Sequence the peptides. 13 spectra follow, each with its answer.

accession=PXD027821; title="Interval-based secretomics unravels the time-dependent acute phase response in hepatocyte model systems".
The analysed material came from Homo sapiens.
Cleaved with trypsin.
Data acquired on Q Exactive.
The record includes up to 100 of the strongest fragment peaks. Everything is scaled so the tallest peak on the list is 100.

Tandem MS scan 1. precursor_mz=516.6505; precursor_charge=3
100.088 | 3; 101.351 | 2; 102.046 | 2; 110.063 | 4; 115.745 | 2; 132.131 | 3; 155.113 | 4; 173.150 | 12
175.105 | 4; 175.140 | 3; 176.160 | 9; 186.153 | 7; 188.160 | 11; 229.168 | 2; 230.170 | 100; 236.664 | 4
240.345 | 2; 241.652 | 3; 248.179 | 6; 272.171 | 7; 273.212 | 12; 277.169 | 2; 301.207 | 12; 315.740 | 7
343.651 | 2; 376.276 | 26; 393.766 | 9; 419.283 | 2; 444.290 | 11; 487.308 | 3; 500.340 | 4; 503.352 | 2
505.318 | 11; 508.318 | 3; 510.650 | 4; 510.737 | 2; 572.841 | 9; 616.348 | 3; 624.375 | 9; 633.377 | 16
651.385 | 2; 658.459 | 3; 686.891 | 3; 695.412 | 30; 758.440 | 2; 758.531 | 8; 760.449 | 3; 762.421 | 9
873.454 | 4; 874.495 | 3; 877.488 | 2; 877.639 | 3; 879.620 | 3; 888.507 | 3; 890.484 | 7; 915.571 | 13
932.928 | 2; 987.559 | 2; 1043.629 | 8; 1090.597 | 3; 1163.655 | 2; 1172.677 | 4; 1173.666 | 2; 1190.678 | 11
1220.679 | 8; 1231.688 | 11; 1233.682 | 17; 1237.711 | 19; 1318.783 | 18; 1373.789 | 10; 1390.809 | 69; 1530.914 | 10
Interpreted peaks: {"y1": 376.276, "y2": 505.318, "y3": 633.377, "y4": 762.421, "y5": 890.484, "y6^2": 624.375, "b1": 301.207, "b2": 658.459, "b3^2": 393.766, "b4": 915.571, "b5": 1043.629, "b6": 1172.677, "y2-H2O": 487.308, "y3-NH3": 616.348, "y5-NH3": 873.454, "a1": 273.212, "a3": 758.531, "prec-H2O^3": 510.650, "intact tag": 230.170}
Candidates: {"[+229.1629]-AK[+229.1629]QEQEK[+229.1629]": 0.99}
Chemical formula: C59[13C]12H121N14[15N]3O20

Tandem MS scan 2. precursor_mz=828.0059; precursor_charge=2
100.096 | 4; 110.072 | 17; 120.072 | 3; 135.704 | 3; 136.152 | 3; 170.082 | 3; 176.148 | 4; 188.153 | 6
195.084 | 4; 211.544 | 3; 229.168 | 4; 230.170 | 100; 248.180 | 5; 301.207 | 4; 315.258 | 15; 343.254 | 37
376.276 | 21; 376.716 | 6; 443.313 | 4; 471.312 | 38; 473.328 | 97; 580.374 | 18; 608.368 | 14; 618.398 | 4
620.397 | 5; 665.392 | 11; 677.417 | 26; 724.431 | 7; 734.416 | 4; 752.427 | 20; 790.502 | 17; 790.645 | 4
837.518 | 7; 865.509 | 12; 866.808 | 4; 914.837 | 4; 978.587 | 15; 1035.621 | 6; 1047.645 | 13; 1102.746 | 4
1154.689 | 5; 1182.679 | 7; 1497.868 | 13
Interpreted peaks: {"y1": 376.276, "y2": 473.328, "y3": 620.397, "y4": 677.417, "y5": 790.502, "y8": 1047.645, "b1": 343.254, "b2": 471.312, "b3": 608.368, "b4": 665.392, "b5": 752.427, "b5^2": 376.716, "b6": 865.509, "b7": 978.587, "b8": 1035.621, "b9": 1182.679, "b5-H2O": 734.416, "a1": 315.258, "a2": 443.313, "a3": 580.374, "a5": 724.431, "a6": 837.518, "a9": 1154.689, "immonium H": 110.072, "intact tag": 230.170}
Candidates: {"[+229.1629]-LQHGSILGFPK[+229.1629]": 0.99}
Chemical formula: C72[13C]8H129N17[15N]2O18

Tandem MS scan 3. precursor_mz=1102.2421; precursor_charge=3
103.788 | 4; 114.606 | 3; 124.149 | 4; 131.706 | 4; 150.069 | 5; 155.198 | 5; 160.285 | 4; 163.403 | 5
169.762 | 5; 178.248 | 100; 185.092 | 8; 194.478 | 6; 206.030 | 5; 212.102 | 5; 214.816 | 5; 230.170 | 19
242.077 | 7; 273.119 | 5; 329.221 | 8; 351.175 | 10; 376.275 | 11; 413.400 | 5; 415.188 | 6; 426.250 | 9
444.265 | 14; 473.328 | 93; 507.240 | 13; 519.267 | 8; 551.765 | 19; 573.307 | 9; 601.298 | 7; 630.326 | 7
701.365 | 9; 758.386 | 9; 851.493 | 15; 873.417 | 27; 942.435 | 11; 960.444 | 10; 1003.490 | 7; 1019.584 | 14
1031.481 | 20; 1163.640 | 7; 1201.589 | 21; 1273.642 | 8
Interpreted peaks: {"y1": 376.275, "y2": 473.328, "y6": 851.493, "y6^2": 426.250, "y8": 1019.584, "y10": 1163.640, "b2": 444.265, "b3": 573.307, "b4": 630.326, "b5": 701.365, "b6": 758.386, "b7": 873.417, "b8": 960.444, "b9": 1031.481, "b11": 1201.589, "b8-H2O": 942.435, "a9": 1003.490, "int SP": 185.092, "int ASGG": 273.119, "intact tag": 230.170}
Candidates: {"[+229.1629]-VDEGAGDSAAVASGGAQTLALAGSPAPSGHPK[+229.1629]": 0.90}
Chemical formula: C135[13C]8H232N38[15N]2O49

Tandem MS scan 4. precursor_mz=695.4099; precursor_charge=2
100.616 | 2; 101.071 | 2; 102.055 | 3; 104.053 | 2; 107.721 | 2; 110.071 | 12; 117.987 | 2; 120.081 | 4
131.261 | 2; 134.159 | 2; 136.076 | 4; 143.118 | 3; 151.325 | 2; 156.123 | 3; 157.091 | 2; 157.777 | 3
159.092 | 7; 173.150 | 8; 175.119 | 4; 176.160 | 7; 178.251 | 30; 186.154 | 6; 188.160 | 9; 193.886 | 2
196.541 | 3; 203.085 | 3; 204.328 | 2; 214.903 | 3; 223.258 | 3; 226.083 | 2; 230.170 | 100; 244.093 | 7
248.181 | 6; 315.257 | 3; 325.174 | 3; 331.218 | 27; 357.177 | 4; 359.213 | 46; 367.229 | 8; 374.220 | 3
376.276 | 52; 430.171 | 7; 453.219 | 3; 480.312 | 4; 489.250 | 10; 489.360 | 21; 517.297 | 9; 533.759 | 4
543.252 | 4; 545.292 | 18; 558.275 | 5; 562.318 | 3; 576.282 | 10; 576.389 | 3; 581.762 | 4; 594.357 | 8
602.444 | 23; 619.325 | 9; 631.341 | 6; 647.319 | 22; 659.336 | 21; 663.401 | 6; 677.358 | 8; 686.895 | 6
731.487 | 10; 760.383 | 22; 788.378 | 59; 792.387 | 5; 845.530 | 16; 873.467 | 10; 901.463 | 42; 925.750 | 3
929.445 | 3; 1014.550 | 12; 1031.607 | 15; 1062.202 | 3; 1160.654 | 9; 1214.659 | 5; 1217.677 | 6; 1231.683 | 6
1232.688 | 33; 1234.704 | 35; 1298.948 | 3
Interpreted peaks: {"y1": 376.276, "y2": 489.360, "y3": 602.444, "y4": 731.487, "y5": 845.530, "y6": 1031.607, "b1": 359.213, "b2": 545.292, "b3": 659.336, "b4": 788.378, "b5": 901.463, "b6": 1014.550, "a1": 331.218, "a2": 517.297, "a3": 631.341, "a4": 760.383, "a5": 873.467, "prec-NH3^2": 686.895, "int NE-H2O": 226.083, "int NE": 244.093, "int NEL": 357.177, "int WNE": 430.171, "immonium E": 102.055, "immonium W": 159.092, "intact tag": 230.170}
Candidates: {"[+229.1629]-EWNELIK[+229.1629]": 0.99}
Chemical formula: C59[13C]8H106N12[15N]2O17

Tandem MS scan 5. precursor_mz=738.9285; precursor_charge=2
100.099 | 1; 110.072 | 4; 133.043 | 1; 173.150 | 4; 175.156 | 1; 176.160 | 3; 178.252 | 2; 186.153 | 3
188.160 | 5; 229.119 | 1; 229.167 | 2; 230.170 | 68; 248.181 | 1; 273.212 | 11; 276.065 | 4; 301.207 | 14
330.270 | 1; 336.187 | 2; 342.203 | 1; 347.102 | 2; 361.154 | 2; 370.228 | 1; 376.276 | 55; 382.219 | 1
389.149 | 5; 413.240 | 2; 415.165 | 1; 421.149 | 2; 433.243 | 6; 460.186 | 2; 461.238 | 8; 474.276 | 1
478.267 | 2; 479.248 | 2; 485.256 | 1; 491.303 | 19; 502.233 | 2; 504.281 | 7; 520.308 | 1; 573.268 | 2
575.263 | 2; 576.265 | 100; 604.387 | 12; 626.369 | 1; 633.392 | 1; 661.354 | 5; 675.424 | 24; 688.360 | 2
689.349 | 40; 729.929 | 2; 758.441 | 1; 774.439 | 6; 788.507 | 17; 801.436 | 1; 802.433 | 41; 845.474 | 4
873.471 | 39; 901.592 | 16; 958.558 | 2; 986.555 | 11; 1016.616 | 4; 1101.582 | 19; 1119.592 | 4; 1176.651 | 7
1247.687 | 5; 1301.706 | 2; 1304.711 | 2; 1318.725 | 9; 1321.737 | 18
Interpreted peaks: {"y1": 376.276, "y2": 491.303, "y3": 604.387, "y4": 675.424, "y5": 788.507, "y6": 901.592, "y7": 1016.616, "y8": 1176.651, "b1": 301.207, "b2": 461.238, "b3": 576.265, "b4": 689.349, "b5": 802.433, "b6": 873.471, "b7": 986.555, "b8": 1101.582, "y2-NH3": 474.276, "a1": 273.212, "a2": 433.243, "a4": 661.354, "a5": 774.439, "a6": 845.474, "a7": 958.558, "prec-H2O^2": 729.929, "int DI": 229.119, "int C[+57.0215]D": 276.065, "int DIL": 342.203, "int C[+57.0215]DI": 389.149, "int DILA": 413.240, "int C[+57.0215]DIL": 502.233, "immonium C(cam)": 133.043, "intact tag": 230.170}
Candidates: {"[+229.1629]-AC[+57.0215]DILAIDK[+229.1629]": 0.99}
Chemical formula: C59[13C]8H115N13[15N]2O19S

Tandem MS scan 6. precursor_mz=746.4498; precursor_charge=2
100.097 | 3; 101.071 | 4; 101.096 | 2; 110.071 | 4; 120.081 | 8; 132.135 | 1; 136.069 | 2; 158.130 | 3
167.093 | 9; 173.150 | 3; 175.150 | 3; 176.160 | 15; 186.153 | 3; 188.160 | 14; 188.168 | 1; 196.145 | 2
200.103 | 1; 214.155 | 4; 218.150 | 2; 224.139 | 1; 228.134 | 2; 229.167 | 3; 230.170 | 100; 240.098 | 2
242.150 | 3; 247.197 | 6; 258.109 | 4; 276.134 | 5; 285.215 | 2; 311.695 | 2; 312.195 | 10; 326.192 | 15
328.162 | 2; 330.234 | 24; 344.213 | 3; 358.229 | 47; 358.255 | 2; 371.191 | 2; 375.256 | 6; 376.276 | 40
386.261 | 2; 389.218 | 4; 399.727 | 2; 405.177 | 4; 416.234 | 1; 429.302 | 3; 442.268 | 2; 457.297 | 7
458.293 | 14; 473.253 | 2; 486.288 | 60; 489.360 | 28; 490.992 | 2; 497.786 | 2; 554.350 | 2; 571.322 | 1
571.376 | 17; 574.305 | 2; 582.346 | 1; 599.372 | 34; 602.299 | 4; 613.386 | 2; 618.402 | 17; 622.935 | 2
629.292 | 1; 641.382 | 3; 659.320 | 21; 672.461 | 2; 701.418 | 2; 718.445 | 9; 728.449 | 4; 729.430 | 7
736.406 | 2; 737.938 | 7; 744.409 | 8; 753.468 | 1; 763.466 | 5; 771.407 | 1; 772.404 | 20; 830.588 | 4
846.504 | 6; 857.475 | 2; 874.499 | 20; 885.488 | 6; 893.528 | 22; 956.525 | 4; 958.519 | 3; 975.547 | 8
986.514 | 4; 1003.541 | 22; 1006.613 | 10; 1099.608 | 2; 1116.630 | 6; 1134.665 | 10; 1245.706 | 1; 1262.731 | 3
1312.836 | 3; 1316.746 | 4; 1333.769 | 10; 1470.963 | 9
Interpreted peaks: {"y1": 376.276, "y2": 489.360, "y3": 618.402, "y5": 893.528, "y6": 1006.613, "y7": 1134.665, "b1": 358.229, "b2": 486.288, "b3": 599.372, "b5": 874.499, "b6": 1003.541, "b7": 1116.630, "y4-H2O": 728.449, "y4-NH3": 729.430, "b3-NH3": 582.346, "b5-NH3": 857.475, "b6-NH3": 986.514, "b7-NH3": 1099.608, "a1": 330.234, "a2": 458.293, "a3": 571.376, "a5": 846.504, "a6": 975.547, "prec-NH3^2": 737.938, "int QL-CO": 214.155, "int QE-H2O": 240.098, "int QL": 242.150, "int QE": 258.109, "int FQ": 276.134, "int QEL": 371.191, "int QLF": 389.218, "int FQE": 405.177, "immonium Q": 101.071, "immonium F": 120.081, "intact tag": 230.170}
Candidates: {"[+229.1629]-QQLFQELK[+229.1629]": 0.99}
Chemical formula: C63[13C]8H116N14[15N]2O18

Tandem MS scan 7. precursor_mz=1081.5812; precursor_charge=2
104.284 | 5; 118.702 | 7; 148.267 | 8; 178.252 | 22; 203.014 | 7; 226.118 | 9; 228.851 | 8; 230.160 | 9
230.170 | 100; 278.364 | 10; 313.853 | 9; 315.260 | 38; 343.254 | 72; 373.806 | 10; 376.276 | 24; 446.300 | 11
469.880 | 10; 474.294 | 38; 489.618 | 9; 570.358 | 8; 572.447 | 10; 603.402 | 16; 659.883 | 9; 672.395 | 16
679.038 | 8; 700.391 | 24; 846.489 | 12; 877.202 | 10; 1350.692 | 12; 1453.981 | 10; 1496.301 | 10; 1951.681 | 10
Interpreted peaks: {"y1": 376.276, "y3": 603.402, "y5": 846.489, "b1": 343.254, "b2": 474.294, "b4": 700.391, "a1": 315.260, "a2": 446.300, "a4": 672.395, "int PQ": 226.118, "intact tag": 230.170}
Candidates: {"[+229.1629]-LMPELPQYDQDNLK[+229.1629]": 0.90}
Chemical formula: C91[13C]8H158N20[15N]2O29S

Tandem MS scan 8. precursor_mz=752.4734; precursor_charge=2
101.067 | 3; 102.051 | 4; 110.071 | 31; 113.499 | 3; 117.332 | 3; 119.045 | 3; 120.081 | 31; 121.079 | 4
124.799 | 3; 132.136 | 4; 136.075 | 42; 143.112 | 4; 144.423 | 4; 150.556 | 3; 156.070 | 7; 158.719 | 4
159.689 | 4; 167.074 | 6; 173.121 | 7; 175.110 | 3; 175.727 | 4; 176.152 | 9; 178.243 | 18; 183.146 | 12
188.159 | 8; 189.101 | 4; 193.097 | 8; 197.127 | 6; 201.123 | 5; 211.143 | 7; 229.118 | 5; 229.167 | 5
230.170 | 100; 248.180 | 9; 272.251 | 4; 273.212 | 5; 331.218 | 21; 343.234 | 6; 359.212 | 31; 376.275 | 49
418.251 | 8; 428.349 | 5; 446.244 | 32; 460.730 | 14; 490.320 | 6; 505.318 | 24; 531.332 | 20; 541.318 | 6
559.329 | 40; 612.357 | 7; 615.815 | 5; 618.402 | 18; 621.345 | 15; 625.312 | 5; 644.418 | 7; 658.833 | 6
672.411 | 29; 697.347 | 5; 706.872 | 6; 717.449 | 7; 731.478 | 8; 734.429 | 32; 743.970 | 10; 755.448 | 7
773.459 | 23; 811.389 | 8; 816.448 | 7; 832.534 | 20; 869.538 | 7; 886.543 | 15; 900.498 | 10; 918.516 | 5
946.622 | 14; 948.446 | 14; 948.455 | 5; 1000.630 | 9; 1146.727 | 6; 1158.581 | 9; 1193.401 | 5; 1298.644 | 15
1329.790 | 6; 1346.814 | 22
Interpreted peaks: {"y1": 376.275, "y2": 505.318, "y3": 618.402, "y4": 731.478, "y5": 832.534, "b1": 359.212, "b2": 446.244, "b3": 559.329, "b4": 672.411, "b5": 773.459, "b6": 886.543, "b3-H2O": 541.318, "b5-H2O": 755.448, "a1": 331.218, "a2": 418.251, "a3": 531.332, "a4": 644.418, "intact tag": 230.170}
Candidates: {"[+229.1629]-ESLITLIEK[+229.1629]": 0.99}
Chemical formula: C63[13C]8H124N12[15N]2O20

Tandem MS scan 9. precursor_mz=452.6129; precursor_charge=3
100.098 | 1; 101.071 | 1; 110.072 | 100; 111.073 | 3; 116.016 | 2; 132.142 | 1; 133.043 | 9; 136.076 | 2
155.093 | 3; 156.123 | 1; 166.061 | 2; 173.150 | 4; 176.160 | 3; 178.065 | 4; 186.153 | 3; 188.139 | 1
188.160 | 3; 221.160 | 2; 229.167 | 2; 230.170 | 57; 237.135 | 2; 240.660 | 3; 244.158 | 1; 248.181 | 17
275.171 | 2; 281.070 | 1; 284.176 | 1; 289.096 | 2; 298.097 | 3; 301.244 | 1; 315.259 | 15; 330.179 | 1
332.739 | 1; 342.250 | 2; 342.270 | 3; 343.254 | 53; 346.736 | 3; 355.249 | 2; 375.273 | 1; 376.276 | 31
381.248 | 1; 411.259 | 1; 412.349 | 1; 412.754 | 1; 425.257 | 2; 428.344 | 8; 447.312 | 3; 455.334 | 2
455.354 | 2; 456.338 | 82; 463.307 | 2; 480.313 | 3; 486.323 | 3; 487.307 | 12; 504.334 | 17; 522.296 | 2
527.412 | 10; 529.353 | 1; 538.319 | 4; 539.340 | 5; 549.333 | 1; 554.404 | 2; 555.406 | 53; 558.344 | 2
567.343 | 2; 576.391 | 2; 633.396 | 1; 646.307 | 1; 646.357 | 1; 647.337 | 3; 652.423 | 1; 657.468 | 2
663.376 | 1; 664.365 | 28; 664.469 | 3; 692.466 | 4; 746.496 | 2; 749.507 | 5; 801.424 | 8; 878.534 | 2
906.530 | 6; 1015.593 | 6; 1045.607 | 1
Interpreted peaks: {"y1": 376.276, "y2": 504.334, "y3": 664.365, "y4": 801.424, "b1": 343.254, "b2": 456.338, "b3": 555.406, "b4": 692.466, "b4^2": 346.736, "y2-H2O": 486.323, "y2-NH3": 487.307, "y2-NH3^2": 244.158, "y3-H2O": 646.357, "y3-NH3": 647.337, "a1": 315.259, "a2": 428.344, "a3": 527.412, "a4": 664.469, "int VH": 237.135, "int C[+57.0215]Q": 289.096, "int HC[+57.0215]": 298.097, "immonium Q": 101.071, "immonium H": 110.072, "immonium C(cam)": 133.043, "intact tag": 230.170, "immonium H+i": 111.073}
Candidates: {"[+229.1629]-LLVHC[+57.0215]QK[+229.1629]": 0.99}
Chemical formula: C55[13C]8H108N14[15N]2O14S

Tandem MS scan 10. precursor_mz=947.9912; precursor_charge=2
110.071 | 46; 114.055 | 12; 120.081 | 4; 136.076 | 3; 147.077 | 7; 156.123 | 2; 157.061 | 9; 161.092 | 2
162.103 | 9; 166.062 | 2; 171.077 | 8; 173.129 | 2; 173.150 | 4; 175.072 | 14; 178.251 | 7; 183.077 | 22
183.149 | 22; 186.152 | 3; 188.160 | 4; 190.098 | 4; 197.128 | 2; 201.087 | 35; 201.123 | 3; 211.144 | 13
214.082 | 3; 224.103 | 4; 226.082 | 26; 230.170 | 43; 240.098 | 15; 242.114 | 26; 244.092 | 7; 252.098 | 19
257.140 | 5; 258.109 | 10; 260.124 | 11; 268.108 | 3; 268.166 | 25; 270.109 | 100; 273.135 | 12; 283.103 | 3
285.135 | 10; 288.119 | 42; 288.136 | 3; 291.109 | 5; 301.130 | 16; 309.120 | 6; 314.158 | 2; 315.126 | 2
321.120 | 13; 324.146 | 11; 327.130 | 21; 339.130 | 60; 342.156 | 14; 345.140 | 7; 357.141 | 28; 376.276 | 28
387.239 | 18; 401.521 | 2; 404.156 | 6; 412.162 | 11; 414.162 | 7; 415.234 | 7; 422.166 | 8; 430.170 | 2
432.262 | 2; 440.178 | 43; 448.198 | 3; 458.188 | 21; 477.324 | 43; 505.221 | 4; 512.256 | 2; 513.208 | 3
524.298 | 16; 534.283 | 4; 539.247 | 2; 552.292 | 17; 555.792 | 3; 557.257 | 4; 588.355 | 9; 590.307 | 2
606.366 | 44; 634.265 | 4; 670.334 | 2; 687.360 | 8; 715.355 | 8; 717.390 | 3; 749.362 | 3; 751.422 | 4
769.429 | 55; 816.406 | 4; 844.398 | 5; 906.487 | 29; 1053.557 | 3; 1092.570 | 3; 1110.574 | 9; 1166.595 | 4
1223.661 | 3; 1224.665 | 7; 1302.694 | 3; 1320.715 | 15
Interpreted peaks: {"y1": 376.276, "y2": 477.324, "y3": 606.366, "y4": 769.429, "y5": 906.487, "y6": 1053.557, "y7": 1110.574, "y7^2": 555.792, "y8": 1223.661, "y9": 1320.715, "b1": 114.055, "b2": 201.087, "b3": 288.119, "y3-H2O": 588.355, "y4-H2O": 751.422, "y7-H2O": 1092.570, "y9-H2O": 1302.694, "b2-H2O": 183.077, "b3-H2O": 270.109, "b4-H2O": 357.141, "b5-H2O": 458.188, "b6-H2O": 557.257, "a3": 260.124, "int SS-CO": 147.077, "int SS-H2O": 157.061, "int TV-CO": 173.129, "int SS": 175.072, "int PL-CO": 183.149, "int VP": 197.128, "int TV": 201.123, "int PL": 211.144, "int FH-CO": 257.140, "int PLG": 268.166, "int HY-CO": 273.135, "int FH": 285.135, "int HY": 301.130, "int GFH": 342.156, "int HYE-H2O": 412.162, "int PLGF": 415.234, "int HYE": 430.170, "int FHY": 448.198, "int GFHY": 505.221, "int PLGFH": 552.292, "int PLGFHY": 715.355, "immonium H": 110.071, "immonium F": 120.081, "immonium Y": 136.076, "intact tag": 230.170}
Candidates: {"[+42.0106]-ASSSTVPLGFHYETK[+229.1629]": 0.99}
Chemical formula: C83[13C]4H132N19[15N]O27

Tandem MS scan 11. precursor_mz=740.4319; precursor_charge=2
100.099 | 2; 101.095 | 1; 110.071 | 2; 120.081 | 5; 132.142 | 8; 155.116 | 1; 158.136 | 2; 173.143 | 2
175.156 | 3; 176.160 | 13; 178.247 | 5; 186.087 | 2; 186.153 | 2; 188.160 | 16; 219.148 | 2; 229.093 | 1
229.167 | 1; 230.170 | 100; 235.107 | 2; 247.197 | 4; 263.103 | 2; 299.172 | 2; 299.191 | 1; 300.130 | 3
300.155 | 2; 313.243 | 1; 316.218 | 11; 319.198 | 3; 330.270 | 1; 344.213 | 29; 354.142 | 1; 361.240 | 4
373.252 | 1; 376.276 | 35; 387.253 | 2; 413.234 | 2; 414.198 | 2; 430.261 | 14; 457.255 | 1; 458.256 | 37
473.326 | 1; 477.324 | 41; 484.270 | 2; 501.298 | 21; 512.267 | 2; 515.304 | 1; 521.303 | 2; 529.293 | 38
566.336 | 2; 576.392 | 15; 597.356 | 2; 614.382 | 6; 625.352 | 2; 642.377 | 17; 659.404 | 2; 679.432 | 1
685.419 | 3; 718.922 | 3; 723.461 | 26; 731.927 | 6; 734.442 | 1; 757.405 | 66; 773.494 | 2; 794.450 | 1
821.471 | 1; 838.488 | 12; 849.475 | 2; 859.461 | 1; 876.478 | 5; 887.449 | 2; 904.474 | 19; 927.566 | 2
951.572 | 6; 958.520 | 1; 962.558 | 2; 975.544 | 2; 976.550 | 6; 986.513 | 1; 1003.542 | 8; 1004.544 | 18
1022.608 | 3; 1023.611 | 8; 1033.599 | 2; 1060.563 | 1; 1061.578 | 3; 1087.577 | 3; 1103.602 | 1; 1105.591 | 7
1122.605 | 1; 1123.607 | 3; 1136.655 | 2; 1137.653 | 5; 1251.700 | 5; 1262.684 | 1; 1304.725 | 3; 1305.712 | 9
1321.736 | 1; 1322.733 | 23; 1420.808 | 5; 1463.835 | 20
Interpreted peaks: {"y1": 376.276, "y2": 477.324, "y3": 576.392, "y4": 723.461, "y5": 838.488, "y6": 951.572, "y7": 1022.608, "y8": 1136.655, "b1": 344.213, "b2": 458.256, "b3": 529.293, "b4": 642.377, "b5": 757.405, "b6": 904.474, "b7": 1003.542, "b3-NH3": 512.267, "b4-NH3": 625.352, "b6-NH3": 887.449, "b7-NH3": 986.513, "a1": 316.218, "a2": 430.261, "a3": 501.298, "a4": 614.382, "a6": 876.478, "a7": 975.544, "int NA": 186.087, "int DF-CO": 235.107, "int DF": 263.103, "int NAL": 299.172, "int ALD": 300.155, "int NALD": 414.198, "immonium F": 120.081, "intact tag": 230.170}
Candidates: {"[+229.1629]-NNALDFVTK[+229.1629]": 0.99}
Chemical formula: C61[13C]8H112N14[15N]2O19

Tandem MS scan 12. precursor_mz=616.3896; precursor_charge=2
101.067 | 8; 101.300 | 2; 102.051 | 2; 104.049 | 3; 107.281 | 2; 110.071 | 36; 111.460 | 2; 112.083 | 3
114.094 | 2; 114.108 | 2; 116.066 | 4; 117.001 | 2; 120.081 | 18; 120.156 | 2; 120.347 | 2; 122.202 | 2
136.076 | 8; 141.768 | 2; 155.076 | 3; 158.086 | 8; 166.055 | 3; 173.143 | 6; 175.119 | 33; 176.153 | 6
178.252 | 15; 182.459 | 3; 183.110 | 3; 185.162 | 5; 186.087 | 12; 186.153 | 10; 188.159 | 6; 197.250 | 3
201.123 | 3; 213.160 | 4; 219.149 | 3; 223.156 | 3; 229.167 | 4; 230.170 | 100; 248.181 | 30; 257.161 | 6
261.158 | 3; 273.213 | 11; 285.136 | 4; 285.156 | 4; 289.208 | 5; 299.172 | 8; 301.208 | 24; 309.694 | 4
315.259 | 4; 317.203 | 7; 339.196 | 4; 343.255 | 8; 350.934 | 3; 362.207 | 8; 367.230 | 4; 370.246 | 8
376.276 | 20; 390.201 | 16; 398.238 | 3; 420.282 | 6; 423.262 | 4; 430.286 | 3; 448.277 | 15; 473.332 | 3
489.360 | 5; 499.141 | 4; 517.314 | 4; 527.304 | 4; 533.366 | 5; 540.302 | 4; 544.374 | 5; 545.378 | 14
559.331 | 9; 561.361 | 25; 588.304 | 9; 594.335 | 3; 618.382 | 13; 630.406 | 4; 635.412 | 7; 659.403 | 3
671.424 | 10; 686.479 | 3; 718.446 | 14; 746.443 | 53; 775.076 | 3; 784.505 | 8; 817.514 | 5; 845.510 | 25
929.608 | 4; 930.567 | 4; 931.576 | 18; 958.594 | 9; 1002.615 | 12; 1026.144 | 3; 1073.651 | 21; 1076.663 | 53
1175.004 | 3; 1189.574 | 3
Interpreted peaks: {"y1": 175.119, "y6": 671.424, "y7": 784.505, "y8": 931.576, "b1": 301.208, "b2": 448.277, "b3": 561.361, "b4": 618.382, "b5": 746.443, "b6": 845.510, "b7": 958.594, "y2-NH3": 257.161, "y3-NH3": 370.246, "a1": 273.213, "a2": 420.282, "a3": 533.366, "a5": 718.446, "a6": 817.514, "int GQV": 285.156, "int LGQ": 299.172, "int LGQV": 398.238, "immonium F": 120.081, "intact tag": 230.170}
Candidates: {"[+229.1629]-AFLGQVLVR": 0.99}
Chemical formula: C55[13C]4H99N14[15N]O13

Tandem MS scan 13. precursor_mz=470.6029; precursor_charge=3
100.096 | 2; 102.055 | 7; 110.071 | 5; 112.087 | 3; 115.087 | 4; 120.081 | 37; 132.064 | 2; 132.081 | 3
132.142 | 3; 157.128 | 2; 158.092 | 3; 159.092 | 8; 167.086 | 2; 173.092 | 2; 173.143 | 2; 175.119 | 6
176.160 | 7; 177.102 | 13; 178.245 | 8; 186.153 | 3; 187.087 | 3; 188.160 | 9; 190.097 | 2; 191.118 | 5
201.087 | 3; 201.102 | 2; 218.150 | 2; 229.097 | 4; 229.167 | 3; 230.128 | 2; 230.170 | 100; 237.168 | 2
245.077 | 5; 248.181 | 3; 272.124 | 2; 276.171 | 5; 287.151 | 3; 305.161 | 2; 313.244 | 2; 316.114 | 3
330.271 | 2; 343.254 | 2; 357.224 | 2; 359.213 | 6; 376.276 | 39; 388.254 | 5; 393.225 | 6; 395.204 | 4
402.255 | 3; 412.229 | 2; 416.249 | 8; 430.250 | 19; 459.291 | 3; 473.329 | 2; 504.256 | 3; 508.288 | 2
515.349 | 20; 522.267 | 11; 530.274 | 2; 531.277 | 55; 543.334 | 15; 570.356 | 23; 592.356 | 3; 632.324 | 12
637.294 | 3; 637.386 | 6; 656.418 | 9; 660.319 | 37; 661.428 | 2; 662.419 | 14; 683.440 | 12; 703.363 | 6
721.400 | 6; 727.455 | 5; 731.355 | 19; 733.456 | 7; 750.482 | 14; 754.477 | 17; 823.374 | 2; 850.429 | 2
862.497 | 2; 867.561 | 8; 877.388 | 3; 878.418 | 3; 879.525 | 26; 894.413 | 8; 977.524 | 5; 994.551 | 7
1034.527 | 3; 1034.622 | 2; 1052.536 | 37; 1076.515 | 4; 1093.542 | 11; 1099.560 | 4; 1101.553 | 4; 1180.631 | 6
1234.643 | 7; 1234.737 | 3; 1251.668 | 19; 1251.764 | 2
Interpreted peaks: {"y1": 376.276, "y4": 750.482, "y5": 879.525, "y6": 994.551, "b1": 416.249, "b2": 531.277, "b3": 660.319, "b4": 731.355, "b5": 878.418, "b6": 1034.527, "y2-NH3": 515.349, "y3-NH3": 662.419, "y4-NH3": 733.456, "y5-NH3": 862.497, "y6-NH3": 977.524, "a1": 388.254, "a3": 632.324, "a4": 703.363, "a5": 850.429, "int DEA": 316.114, "int EAFR": 504.256, "immonium E": 102.055, "immonium R-NH3": 112.087, "immonium F": 120.081, "immonium W": 159.092, "intact tag": 230.170}
Candidates: {"[+229.1629]-WDEAFRK[+229.1629]": 0.99}
Chemical formula: C60[13C]8H102N14[15N]2O16